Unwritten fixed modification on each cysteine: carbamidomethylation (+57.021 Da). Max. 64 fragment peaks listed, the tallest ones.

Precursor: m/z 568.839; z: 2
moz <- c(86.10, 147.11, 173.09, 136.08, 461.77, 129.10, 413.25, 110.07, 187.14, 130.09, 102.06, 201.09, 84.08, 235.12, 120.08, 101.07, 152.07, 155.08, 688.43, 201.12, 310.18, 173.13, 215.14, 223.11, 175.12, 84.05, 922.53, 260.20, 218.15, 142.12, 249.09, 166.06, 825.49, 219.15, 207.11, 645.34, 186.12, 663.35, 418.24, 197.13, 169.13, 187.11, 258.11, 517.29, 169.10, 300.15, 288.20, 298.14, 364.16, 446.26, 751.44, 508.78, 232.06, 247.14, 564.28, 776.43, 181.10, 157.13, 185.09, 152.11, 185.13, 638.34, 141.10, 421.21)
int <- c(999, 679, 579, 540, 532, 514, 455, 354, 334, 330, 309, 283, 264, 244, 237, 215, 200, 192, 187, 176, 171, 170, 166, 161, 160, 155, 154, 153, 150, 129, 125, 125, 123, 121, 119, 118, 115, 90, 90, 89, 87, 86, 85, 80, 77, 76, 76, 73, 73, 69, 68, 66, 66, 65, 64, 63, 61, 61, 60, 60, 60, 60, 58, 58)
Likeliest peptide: LTPHELSVLK, 98%
Modified residues: none | Share of listed intensity explained: 50% | Backbone bonds with an ion: 5 of 9 | Source protein: Alpha-2-macroglobulin RAP C-terminal domain-containing protein (5N226, G5EF26) | Location: 236-245 | Species: Caenorhabditis elegans | Measured neutral mass: 1135.663 Da | Stretches of unproven order: L1-T2, E5-V8
Fragment ions: 147.11 = y1, 260.20 = y2, 688.43 = y6, 825.49 = y7, 413.25 = y7++, 922.53 = y8, 461.77 = y8++, 215.14 = b2, 129.10 = y1-H2O, 130.09 = y1-NH3, 197.13 = b2-H2O, 187.14 = a2, 364.16 = int(PHE), 564.28 = int(PHELS), 663.35 = int(PHELSV), 84.05 = E-H2O immonium, 84.08 = K-NH3 immonium, 86.10 = L/I immonium, 102.06 = E immonium, 110.07 = H immonium

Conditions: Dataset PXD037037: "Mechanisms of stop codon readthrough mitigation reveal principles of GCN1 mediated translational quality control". Species listed for the study: Caenorhabditis elegans and Homo sapiens. Proteins were cut into peptides with trypsin. Instrument: Q Exactive HF; fragmentation: HCD.